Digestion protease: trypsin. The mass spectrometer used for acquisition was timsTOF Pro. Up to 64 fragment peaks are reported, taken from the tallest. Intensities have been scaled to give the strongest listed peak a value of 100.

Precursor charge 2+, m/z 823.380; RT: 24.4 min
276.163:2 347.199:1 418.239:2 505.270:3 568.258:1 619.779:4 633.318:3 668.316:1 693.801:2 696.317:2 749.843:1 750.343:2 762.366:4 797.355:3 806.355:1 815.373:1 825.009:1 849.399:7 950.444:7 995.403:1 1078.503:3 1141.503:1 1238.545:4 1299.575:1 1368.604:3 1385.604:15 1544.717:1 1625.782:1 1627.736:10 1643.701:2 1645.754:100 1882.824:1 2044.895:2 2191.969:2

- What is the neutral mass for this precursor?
  (m/z − 1.00728) × 2 = 1644.745 Da.

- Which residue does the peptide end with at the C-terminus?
  Arginine, written R.

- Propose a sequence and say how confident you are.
  1) FLFC[+57.0215]QTSEQSAATR (confidence 0.99)

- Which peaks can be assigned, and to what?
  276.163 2 y2
347.199 1 y3
418.239 2 y4
505.270 3 y5
568.258 1 b4
619.779 4 y11 2+
633.318 3 y6
668.316 1 a5
693.801 2 unassigned
696.317 2 b5
749.843 1 y13 2+
750.343 2 y13 2+ iso1
762.366 4 y7
797.355 3 b6
806.355 1 unassigned
815.373 1 unassigned
825.009 1 unassigned
849.399 7 y8
950.444 7 y9
995.403 1 unassigned
1078.503 3 y10
1141.503 1 b9
1238.545 4 y11
1299.575 1 b11
1368.604 3 y12-NH3
1385.604 15 y12
1544.717 1 unassigned
1625.782 1 unassigned
1627.736 10 unassigned
1643.701 2 unassigned
1645.754 100 precursor
1882.824 1 unassigned
2044.895 2 unassigned
2191.969 2 unassigned

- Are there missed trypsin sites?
  None present.

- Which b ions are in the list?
  b4, b5, b6, b9 and b11.

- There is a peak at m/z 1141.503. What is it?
  The peak at m/z 1141.503 is b9: the first 9 residues (FLFCQTSEQ), charge 1+.

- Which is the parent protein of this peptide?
  Ribosomal protein/NADH dehydrogenase domain-containing protein (PDIGIT_LOCUS1263, A0A9W4U1F3), residues 16 to 29.